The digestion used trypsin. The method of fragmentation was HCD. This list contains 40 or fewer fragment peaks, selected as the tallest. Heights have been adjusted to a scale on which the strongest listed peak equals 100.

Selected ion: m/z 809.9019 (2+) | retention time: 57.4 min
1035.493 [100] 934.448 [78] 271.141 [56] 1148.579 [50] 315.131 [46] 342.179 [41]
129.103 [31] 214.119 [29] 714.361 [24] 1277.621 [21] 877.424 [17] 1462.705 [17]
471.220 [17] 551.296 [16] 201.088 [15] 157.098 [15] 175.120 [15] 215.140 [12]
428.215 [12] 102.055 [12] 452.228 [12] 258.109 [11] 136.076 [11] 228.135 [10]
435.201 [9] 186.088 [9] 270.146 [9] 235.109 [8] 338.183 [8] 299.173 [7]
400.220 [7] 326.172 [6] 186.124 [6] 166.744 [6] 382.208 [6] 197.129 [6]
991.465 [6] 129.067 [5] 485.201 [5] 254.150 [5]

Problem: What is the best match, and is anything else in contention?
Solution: (carb)-IGGAEITGYYVNYR
Certainty: 99%

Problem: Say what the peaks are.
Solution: 102.055: imm(E), 129.067: internal GA, 129.103: a1+, 136.076: imm(Y), 157.098: b1+, 175.120: y1+, 186.088: internal GGA, 186.124: a2+, 197.129: internal IT-H2O, 201.088: internal AE, 214.119: b2+, 215.140: internal IT, 258.109: internal GAE, 271.141: b3+, 315.131: internal GGAE, 338.183: y2+, 342.179: b4+, 435.201: y3-NH3+, 452.228: y3+, 471.220: b5+, 485.201: internal TGYY, 551.296: y4+, 714.361: y5+, 877.424: y6+, 934.448: y7+, 1035.493: y8+, 1148.579: y9+, 1277.621: y10+, 1462.705: y13+

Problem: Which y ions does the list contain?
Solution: y1, y2, y3, y4, y5, y6, y7, y8, y9, y10 and y13.

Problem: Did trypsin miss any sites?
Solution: Count: 0.